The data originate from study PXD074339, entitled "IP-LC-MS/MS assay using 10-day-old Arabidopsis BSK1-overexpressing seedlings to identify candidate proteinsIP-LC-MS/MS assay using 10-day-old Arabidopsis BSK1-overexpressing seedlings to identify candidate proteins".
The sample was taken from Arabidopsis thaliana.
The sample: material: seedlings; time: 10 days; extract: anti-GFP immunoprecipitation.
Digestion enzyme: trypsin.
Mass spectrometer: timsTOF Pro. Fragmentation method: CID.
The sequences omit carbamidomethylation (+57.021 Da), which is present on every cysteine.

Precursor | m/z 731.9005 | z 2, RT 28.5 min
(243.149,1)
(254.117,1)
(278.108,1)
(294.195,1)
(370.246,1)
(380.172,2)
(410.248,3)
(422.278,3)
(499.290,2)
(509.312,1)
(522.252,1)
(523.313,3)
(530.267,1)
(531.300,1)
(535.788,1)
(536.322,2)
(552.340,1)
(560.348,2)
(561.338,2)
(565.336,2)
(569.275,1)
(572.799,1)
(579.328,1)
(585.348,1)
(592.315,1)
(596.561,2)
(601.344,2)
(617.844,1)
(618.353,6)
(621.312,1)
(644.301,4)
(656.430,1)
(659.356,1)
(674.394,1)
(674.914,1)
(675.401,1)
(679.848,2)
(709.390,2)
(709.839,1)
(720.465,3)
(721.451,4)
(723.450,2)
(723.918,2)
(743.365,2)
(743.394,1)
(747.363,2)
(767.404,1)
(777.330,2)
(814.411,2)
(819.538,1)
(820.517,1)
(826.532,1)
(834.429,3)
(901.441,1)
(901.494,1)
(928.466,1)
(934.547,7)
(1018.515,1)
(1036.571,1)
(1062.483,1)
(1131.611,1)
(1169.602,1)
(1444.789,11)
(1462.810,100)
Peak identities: 422.278 -> y(3) | 536.322 -> y(4) | 934.547 -> y(8) | 617.844 -> y(11)²⁺ | 674.394 -> y(12)²⁺ | 644.301 -> b(6) | 743.365 -> b(7) | 814.411 -> b(8) | 1169.602 -> b(11) | 523.313 -> y(9)-NH3²⁺ | 1462.810 -> precursor
Best candidate: DIDGKDVALNKFK
Reliability: 0.90
Runners-up: none found
Modifications: none | Calculated monoisotopic mass: 1461.7827 Da | Precursor mass error: +2.5 ppm | Matched intensity: 57% | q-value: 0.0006 | Order not fixed by the main ion series: D3-K5, F12-K13